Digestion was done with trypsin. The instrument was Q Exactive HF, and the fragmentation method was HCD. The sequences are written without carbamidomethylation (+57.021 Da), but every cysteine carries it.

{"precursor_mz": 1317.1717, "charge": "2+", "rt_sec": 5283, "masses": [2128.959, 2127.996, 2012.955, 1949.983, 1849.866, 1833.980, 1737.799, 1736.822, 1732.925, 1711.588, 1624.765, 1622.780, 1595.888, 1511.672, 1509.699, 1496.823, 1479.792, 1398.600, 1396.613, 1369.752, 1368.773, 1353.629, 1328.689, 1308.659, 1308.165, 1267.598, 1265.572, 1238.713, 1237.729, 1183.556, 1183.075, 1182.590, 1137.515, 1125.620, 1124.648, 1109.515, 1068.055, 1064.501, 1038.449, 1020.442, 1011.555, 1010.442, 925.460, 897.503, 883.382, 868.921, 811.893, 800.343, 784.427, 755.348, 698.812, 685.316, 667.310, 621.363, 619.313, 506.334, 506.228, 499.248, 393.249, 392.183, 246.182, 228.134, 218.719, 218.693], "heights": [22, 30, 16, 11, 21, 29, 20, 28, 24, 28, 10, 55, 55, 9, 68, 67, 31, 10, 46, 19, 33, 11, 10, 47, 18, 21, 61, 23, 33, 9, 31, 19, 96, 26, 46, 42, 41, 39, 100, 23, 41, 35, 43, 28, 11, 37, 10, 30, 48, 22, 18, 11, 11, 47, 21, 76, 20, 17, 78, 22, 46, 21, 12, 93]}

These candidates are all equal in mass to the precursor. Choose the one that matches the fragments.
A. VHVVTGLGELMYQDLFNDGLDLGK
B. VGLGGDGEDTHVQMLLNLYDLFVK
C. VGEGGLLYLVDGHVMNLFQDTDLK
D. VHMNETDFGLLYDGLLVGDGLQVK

B fits best.

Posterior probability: 99%
Annotated peaks: 228.13 -> internal VQ, 246.18 -> y2, 392.18 -> internal LYD, 393.25 -> y3, 499.25 -> b6, 506.23 -> internal NLYD, 506.33 -> y4, 621.36 -> y5, 667.31 -> b8-H2O, 685.32 -> b8, 698.81 -> b14++, 755.35 -> b15++, 784.43 -> y6, 800.34 -> b9, 811.89 -> b16++, 868.92 -> b17++, 883.38 -> b10-H2O, 897.50 -> y7, 925.46 -> b18++, 1011.56 -> y8, 1020.44 -> b11-H2O, 1038.45 -> b11, 1064.50 -> b20++, 1068.06 -> y18++, 1109.52 -> a12, 1124.65 -> y9, 1137.52 -> b12, 1182.59 -> y21++, 1237.73 -> y10, 1265.57 -> b13, 1308.17 -> precursor-H2O++, 1308.66 -> precursor-NH3++, 1368.77 -> y11, 1396.61 -> b14, 1479.79 -> y12-NH3, 1496.82 -> y12, 1509.70 -> b15, 1595.89 -> y13, 1622.78 -> b16, 1732.93 -> y14, 1736.82 -> b17, 1833.98 -> y15, 2012.96 -> b19, 2128.00 -> b20